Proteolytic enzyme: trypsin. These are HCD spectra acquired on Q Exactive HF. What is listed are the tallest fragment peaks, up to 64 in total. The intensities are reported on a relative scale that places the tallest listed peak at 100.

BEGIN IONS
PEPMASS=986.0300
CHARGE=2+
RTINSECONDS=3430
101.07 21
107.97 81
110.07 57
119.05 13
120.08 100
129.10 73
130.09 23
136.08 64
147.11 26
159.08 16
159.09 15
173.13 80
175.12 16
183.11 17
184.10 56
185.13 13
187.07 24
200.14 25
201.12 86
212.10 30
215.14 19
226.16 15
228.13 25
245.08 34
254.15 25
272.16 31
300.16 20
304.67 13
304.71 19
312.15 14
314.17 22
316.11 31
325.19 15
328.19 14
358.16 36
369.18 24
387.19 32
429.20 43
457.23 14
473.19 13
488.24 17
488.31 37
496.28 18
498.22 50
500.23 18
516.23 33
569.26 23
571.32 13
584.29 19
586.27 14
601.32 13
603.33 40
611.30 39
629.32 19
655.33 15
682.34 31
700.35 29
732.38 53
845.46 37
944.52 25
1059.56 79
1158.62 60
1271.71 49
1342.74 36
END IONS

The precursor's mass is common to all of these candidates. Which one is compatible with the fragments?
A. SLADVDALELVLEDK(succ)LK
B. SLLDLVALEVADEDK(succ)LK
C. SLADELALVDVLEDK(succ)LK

Option: C; peptide: SLADELALVDVLEDK(succ)LK.

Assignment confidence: 0.99
Matched peaks:
| m/z | ion |
|---|---|
| 129.10 | y1-18 |
| 130.09 | y1-17 |
| 147.11 | y1 |
| 159.08 | AD-28 internal |
| 173.13 | a2 |
| 183.11 | b2-18 |
| 185.13 | LA internal |
| 187.07 | AD internal |
| 201.12 | b2 |
| 245.08 | DE internal |
| 254.15 | b3-18 |
| 272.16 | b3 |
| 300.16 | LAD internal |
| 314.17 | ELA internal |
| 316.11 | ADE internal |
| 328.19 | LVD internal |
| 358.16 | DEL internal |
| 369.18 | b4-18 |
| 387.19 | b4 |
| 429.20 | LADE internal |
| 457.23 | DK(succ)L internal |
| 488.24 | a5 |
| 488.31 | y3 |
| 498.22 | b5-18 |
| 516.23 | b5 |
| 586.27 | LEDK(succ) internal |
| 601.32 | a6 |
| 603.33 | y4 |
| 611.30 | b6-18 |
| 629.32 | b6 |
| 682.34 | b7-18 |
| 700.35 | b7 |
| 732.38 | y5 |
| 845.46 | y6 |
| 944.52 | y7 |
| 1059.56 | y8 |
| 1158.62 | y9 |
| 1271.71 | y10 |
| 1342.74 | y11 |